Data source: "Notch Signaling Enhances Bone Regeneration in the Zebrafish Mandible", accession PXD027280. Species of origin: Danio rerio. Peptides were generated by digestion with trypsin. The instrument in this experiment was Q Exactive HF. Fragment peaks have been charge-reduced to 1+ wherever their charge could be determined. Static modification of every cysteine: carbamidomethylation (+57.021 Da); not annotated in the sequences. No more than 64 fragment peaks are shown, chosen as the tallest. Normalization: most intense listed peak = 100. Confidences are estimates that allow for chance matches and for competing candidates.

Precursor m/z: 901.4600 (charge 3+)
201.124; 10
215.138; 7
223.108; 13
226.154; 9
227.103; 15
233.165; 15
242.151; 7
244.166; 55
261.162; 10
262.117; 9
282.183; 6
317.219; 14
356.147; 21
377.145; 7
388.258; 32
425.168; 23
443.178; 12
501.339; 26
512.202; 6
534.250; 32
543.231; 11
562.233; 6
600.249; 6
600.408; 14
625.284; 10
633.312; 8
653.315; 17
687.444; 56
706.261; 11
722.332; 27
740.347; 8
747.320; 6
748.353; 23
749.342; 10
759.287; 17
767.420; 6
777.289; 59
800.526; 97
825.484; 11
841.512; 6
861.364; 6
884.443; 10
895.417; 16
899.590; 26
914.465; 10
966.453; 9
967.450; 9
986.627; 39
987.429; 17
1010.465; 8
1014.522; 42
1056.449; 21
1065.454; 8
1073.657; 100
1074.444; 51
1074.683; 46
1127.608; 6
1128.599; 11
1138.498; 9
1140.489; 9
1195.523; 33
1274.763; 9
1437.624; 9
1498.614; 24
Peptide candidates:
- TDM(ox)GGPMAPLSPEESISSVLSVIAGLK	55%
- TDMGGPM(ox)APLSPEESISSVLSVIAGLK	45%
The doubt is over which residue is modified.
Protein match: Uncharacterized protein LOC550490 (zgc:86794, Q568E7); Residues: 212-238; Observed mass: 2701.358 Da
Ions assigned under the best match: y3 at 317.219, y4 at 388.258, y5 at 501.339, y6 at 600.408, y7 at 687.444, y8 at 800.526, y9 at 899.590, y10 at 986.627, y11 at 1073.657, b7 at 706.261, b8 at 777.289, b10 at 987.429, b8-H2O at 759.287, b11-CH4SO at 1010.465, b11-H2O at 1056.449, b15-H2O at 1498.614, internal-LS at 201.124, internal-PE at 227.103, internal-IAG at 242.151, internal-APL at 282.183, internal-PEE at 356.147, internal-SPEE at 443.178, internal-PLSPEE at 653.315